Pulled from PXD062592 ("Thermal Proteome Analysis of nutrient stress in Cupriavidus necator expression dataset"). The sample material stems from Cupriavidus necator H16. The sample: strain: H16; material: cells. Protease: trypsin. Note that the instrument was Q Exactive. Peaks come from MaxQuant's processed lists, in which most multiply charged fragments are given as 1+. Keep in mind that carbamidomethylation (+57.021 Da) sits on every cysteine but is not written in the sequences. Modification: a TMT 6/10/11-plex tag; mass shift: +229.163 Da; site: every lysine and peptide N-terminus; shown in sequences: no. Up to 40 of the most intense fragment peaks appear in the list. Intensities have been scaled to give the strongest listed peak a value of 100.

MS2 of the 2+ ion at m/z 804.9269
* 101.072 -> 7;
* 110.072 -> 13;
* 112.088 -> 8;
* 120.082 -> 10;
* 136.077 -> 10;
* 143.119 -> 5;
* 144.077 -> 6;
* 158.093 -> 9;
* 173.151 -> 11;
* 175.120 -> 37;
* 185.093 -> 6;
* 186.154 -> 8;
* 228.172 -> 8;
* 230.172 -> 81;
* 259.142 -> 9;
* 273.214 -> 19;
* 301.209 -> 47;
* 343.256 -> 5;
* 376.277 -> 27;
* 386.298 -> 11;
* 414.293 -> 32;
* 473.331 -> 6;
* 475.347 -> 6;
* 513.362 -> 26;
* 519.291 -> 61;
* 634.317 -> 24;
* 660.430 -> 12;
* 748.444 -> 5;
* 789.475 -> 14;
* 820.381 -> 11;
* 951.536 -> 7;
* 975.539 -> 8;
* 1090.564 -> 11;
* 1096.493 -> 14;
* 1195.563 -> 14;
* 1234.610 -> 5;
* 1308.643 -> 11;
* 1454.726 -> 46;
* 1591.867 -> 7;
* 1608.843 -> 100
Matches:
1. AIVFEADDGSVTR	secure, 99%
Theoretical neutral mass: 1607.8358 Da; Precursor mass error: +2.1 ppm; Bonds covered: 9 of 12; Neutral mass: 1607.839 Da; Termini: one end was not made by the enzyme; Residues the ladder does not order: A6-D7, G9-S10, V11-T12
Peak identities: precursor = 1608.843, cleaved tag = 230.172, y(5) = 519.291, b(1) = 301.209, y(1) = 175.120, b(2) = 414.293, b(3) = 513.362, y(6) = 634.317, a(1) = 273.214, y(11) = 1195.563, b(5) = 789.475, y(10) = 1096.493, b(4) = 660.430, a(2) = 386.298, y(12) = 1308.643, b(8) = 1090.564, y(8) = 820.381, imm F = 120.082, y(2)-NH3 = 259.142, y(1)-NH3 = 158.093, imm R-NH3 = 112.088, b(7) = 975.539, b(10) = 1234.610